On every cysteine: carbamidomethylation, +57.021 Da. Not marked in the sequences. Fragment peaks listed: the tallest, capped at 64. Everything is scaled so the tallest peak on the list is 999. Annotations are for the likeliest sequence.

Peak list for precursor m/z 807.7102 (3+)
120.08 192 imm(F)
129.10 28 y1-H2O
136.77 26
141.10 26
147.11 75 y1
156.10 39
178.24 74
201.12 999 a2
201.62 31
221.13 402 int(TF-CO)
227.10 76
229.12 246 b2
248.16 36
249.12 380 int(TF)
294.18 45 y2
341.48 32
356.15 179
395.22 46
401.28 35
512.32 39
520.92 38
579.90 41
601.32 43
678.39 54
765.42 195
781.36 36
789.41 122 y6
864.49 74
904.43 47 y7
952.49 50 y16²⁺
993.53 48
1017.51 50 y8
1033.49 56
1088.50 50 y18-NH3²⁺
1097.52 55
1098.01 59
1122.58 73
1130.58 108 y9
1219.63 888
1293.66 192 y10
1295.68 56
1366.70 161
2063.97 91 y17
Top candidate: DIECSDASHIYLIDHAWTFK, high
Modifications: only the fixed ones
Bond coverage: 10 of 19
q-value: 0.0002
From protein: Tubulin--tyrosine ligase-like protein 12 (LOC113504841, A0A7E5WS43)

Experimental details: Species in the dataset: Spodoptera frugiperda and Trichoplusia ni. Digest: trypsin. Multiply charged fragments may be listed at their singly charged m/z, since the data were charge-deconvoluted.